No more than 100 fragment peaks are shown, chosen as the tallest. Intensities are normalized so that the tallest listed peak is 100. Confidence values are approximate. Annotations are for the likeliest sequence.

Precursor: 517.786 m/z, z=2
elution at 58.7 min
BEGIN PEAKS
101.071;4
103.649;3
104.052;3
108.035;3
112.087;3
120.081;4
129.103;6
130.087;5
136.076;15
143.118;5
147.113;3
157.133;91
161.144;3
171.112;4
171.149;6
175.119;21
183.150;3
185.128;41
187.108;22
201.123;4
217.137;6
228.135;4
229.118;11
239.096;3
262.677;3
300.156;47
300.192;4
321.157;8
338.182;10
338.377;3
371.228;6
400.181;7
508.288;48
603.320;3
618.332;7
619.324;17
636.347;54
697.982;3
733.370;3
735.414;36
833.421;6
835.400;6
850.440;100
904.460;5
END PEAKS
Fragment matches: 101.071 (immonium Q), 112.087 (immonium R-NH3), 136.076 (immonium Y), 143.118 (int(GI-CO)), 157.133 (a2), 171.112 (int(GI)), 175.119 (y1), 185.128 (b2), 201.123 (int(LD-CO)), 228.135 (int(VQ)), 229.118 (int(LD)), 300.156 (b3), 321.157 (y2-NH3), 338.182 (y2), 400.181 (int(DVQG)), 508.288 (y4), 619.324 (y5-NH3), 636.347 (y5), 735.414 (y6), 833.421 (y7-NH3), 850.440 (y7)
Leading candidate: ALDVQGIYR, 0.99
Modified residues: none; Explained intensity: 82%; Bond coverage: 6 of 8; From protein: GEM-interacting protein (GMIP, Q9P107)

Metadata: The origin of the sample is Homo sapiens. Experimental condition: strain: OSU-CLL; material: cells; treatment: alkyne-tagged analog 19; time: 2 h; extract: click-chemistry biotin azide streptavidin pull-down, tryptic digest. Cleavage enzyme: trypsin. Mass spectrometer: Orbitrap Fusion Lumos. Fragmentation method: HCD.